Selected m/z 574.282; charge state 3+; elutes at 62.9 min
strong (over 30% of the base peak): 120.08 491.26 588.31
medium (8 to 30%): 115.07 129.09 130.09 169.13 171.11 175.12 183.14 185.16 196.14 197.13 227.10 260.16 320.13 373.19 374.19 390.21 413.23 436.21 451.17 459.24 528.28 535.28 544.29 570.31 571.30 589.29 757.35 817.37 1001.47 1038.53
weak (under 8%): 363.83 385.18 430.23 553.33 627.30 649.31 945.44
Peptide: VIDGFMIQGGDPTGTGR
Chance of being right: 0.90
Lower-ranked matches: nothing close
Mods: none; Formula: C73H117N21O25S; Monoisotopic mass: 1719.8250 Da; Matched intensity: 43%; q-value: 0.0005; Source protein: Peptidyl-prolyl cis-trans isomerase (Cgl0034, Q8NUA5); Protein positions: 78-94; Observed mass: 1719.824 Da; Stretches of unproven order: V1-I7, G9-D11, G14-G16
Annotated peaks: {"120.08": "immonium F", "175.12": "y1", "185.16": "a2", "373.19": "MIQ internal", "390.21": "y4", "451.17": "DGFM internal", "491.26": "y5", "588.31": "y6", "817.37": "y9", "945.44": "y10", "1001.47": "b10-NH3"}

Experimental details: The sample comes from Corynebacterium glutamicum ATCC 13032. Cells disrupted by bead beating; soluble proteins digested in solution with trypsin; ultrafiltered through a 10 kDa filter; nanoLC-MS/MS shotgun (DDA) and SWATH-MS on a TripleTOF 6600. Proteins were cut into peptides with trypsin. Instrument | TripleTOF 6600.